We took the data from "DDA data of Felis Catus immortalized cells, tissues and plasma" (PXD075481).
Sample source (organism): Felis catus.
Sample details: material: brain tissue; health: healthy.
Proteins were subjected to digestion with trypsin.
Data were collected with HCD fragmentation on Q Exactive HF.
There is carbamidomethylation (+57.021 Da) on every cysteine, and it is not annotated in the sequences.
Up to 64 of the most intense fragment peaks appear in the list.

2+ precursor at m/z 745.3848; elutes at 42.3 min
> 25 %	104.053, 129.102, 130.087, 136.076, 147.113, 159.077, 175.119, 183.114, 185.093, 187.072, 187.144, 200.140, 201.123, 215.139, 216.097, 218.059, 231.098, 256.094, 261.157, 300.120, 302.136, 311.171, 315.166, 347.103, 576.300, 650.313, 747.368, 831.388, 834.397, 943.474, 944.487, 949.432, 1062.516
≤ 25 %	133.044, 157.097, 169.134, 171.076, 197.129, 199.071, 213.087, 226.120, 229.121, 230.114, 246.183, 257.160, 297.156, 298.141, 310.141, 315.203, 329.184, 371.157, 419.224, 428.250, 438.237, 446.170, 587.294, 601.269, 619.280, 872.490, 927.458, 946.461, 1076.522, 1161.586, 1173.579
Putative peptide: ISQVLDSPPDYQK - very high, 99%
Modified residues: none; Elemental formula: C66H104N16O23; Error: +6.1 ppm; Intensity explained: 38%; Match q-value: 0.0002; Neutral mass: 1488.755 Da; Residues whose order the peaks leave open: I1-S2, P9-D10, Y11-Q12
Ion assignments:
129.10	y1-H2O
130.09	y1-NH3
136.08	Y immonium
147.11	y1
183.11	b2-H2O
201.12	b2
257.16	y2-H2O
297.16	internal SQV-H2O
300.12	internal DSP
310.14	internal PPD
311.17	b3-H2O
315.17	internal SQV
329.18	b3
428.25	b4
438.24	y3
650.31	y5
747.37	y6
834.40	y7
949.43	y8
1062.52	y9
1161.59	y10